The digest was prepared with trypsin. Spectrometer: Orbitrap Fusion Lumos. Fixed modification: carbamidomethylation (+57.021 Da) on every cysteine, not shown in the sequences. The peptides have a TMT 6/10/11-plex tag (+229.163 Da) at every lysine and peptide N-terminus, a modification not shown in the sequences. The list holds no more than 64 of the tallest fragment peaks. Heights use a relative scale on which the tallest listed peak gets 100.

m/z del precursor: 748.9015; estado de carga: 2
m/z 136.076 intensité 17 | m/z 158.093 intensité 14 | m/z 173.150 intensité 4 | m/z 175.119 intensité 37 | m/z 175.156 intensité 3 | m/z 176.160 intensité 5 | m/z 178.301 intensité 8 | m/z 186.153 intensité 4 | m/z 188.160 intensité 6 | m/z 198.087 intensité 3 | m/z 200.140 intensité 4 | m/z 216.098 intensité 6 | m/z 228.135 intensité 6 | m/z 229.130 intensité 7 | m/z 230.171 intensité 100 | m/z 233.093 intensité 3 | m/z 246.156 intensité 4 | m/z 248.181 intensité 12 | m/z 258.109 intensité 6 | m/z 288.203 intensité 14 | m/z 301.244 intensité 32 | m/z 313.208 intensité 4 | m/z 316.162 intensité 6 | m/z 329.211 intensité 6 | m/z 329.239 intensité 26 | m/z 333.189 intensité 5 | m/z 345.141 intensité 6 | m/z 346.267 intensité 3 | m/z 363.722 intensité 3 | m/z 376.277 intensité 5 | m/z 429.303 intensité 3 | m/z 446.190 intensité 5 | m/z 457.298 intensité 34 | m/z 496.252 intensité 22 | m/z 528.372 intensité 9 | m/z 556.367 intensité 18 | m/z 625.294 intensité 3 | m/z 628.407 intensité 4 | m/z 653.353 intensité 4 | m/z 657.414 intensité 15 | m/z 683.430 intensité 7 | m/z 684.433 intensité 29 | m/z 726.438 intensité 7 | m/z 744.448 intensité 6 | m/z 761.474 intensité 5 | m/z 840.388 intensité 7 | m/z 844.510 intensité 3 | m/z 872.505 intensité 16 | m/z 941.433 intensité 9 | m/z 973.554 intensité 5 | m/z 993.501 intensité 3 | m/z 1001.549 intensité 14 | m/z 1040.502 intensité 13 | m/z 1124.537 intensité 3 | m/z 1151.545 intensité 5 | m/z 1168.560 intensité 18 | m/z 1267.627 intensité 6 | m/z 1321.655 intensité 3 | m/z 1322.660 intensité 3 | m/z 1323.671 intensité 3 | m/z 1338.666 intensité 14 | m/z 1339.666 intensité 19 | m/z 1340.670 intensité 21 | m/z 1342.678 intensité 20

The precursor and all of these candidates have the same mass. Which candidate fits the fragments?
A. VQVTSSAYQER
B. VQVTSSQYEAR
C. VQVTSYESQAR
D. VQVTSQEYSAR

D fits best.

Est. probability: 0.99
Ion assignments: 230.171 whole tag; 175.119 y1; 457.298 b2; 301.244 a1; 329.239 b1; 496.252 y4; 1168.560 y10; 556.367 b3; 136.076 immonium Y; 872.505 b6; 657.414 b4; 158.093 y1-NH3; 1001.549 b7; 1040.502 y9; 528.372 a3; 941.433 y8; 840.388 y7; 229.130 y2-NH3; 726.438 b5-H2O; 744.448 b5; 228.135 internal-QV; 216.098 internal-SQ; 345.141 internal-SQE; 258.109 internal-QE; 316.162 y3-NH3; 973.554 a7; 333.189 y3; 446.190 internal-TSQE; 1151.545 y10-NH3; 246.156 y2; 200.140 internal-QV-CO; 429.303 a2; 844.510 a6; 625.294 y5; 198.087 internal-SQ-H2O